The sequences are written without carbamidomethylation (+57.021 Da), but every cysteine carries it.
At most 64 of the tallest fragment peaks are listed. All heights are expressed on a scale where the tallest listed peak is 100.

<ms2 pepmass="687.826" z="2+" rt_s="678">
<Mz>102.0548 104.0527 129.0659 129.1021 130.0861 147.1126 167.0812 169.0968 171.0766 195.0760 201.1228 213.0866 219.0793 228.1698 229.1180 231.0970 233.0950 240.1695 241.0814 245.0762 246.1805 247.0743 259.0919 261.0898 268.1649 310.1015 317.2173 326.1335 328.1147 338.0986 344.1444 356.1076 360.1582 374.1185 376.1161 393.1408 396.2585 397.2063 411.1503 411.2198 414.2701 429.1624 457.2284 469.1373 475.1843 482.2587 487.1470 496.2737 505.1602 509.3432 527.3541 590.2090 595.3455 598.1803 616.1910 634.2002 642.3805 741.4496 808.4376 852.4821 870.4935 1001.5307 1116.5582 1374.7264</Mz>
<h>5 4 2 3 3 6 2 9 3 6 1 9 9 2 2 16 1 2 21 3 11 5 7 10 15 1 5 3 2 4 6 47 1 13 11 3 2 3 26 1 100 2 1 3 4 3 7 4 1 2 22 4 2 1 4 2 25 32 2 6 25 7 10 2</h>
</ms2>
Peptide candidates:
1. EEDMEVDIPAVK (99%)
Molecular formula: C58H95N13O23S; Monoisotopic mass: 1373.6384 Da; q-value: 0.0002; Observed mass: 1373.637 Da; Stretches of unproven order: none
Fragment matches: y(1) at 147.1126 | y(2) at 246.1805 | y(3) at 317.2173 | y(4) at 414.2701 | y(5) at 527.3541 | y(6) at 642.3805 | y(7) at 741.4496 | y(8) at 870.4935 | y(9) at 1001.5307 | y(10) at 1116.5582 | b(2) at 259.0919 | b(3) at 374.1185 | b(4) at 505.1602 | b(5) at 634.2002 | y(1)-H2O at 129.1021 | y(1)-NH3 at 130.0861 | y(2)-H2O at 228.1698 | y(4)-H2O at 396.2585 | y(8)-H2O at 852.4821 | b(2)-H2O at 241.0814 | b(3)-H2O at 356.1076 | b(4)-H2O at 487.1470 | b(5)-H2O at 616.1910 | a(1) at 102.0548 | a(2) at 231.0970 | internal-PA at 169.0968 | internal-EV-CO at 201.1228 | internal-DM-CO at 219.0793 | internal-EV at 229.1180 | internal-ME-CO at 233.0950 | internal-ED at 245.0762 | internal-DM at 247.0743 | internal-ME at 261.0898 | internal-PAV at 268.1649 | internal-EVD-H2O at 326.1335 | internal-EVD at 344.1444 | internal-MEV at 360.1582 | internal-EDM at 376.1161 | internal-DIPA at 397.2063 | internal-EVDI at 457.2284 | internal-DMEV at 475.1843 | imm. M at 104.0527

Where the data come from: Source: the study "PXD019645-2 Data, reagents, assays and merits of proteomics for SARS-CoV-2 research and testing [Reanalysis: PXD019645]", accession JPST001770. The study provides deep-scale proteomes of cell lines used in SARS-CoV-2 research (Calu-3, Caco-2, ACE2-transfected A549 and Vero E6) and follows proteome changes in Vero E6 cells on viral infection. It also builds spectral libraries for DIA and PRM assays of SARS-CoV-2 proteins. Enzymatic digestion was performed using trypsin. Data acquired on Orbitrap Fusion Lumos.